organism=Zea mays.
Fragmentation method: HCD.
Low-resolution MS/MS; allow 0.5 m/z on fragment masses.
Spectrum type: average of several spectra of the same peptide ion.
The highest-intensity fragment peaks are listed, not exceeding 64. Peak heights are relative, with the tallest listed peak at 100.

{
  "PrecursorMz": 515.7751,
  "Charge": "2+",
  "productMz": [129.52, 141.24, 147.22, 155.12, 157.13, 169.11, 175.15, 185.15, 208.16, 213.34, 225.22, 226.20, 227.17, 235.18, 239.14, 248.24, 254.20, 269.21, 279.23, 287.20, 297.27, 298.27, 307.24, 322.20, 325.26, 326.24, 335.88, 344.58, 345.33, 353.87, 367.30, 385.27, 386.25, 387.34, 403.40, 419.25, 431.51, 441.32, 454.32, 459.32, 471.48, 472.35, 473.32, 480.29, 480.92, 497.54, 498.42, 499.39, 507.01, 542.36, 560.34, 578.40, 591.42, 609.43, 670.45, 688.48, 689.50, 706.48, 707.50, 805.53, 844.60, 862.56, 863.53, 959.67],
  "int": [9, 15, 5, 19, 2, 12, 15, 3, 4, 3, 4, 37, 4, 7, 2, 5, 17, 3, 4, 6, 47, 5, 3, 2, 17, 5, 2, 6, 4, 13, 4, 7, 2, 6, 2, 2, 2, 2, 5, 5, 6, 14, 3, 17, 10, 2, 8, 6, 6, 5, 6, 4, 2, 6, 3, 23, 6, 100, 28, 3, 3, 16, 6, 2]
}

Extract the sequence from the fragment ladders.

For the precursor at m/z 515.7751 in charge state 2+, the neutral mass is 1029.536 Da.

y ladder, starting at 19.018 for water plus a proton, read from the C-terminus:
y1 147.22: +128.20 = K/Q
y2 248.24: +101.02 = T
y3 385.27: +137.03 = H
y4 472.35: +87.08 = S
y5 609.43: +137.08 = H
y6 706.48: +97.05 = P
y7 805.53: +99.05 = V
y8 862.56: +57.03 = G
y9 959.67: +97.11 = P
Subtracting the last y ion from MH+: 70.87 = A

b ladder, read from the N-terminal end, beginning with a proton (1.007):
b2 169.11: +168.10 = possibly A + P (order not shown)
b3 226.20: +57.09 = G
b4 325.26: +99.06 = V

APGVPHSHTK, calculated mass 1029.536 Da, is the peptide that was matched. The mass differences alone cannot distinguish K from Q.

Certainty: 0.99
Interpreted peaks:
706.48  y6
297.27  a4
226.20  b3
707.50  y6 13C
688.48  y6-H2O
325.26  b4
480.29  y9^2
862.56  y8
141.24  a2
472.35  y4
353.87  y6^2
169.11  b2
385.27  y3
609.43  y5
863.53  y8 13C
248.24  y2
454.32  y4-H2O
147.22  y1
367.30  y3-H2O
208.16  b3-H2O
844.60  y8-H2O
473.32  y4 13C
805.53  y7
307.24  b4-H2O
591.42  y5-H2O
959.67  y9
386.25  y3 13C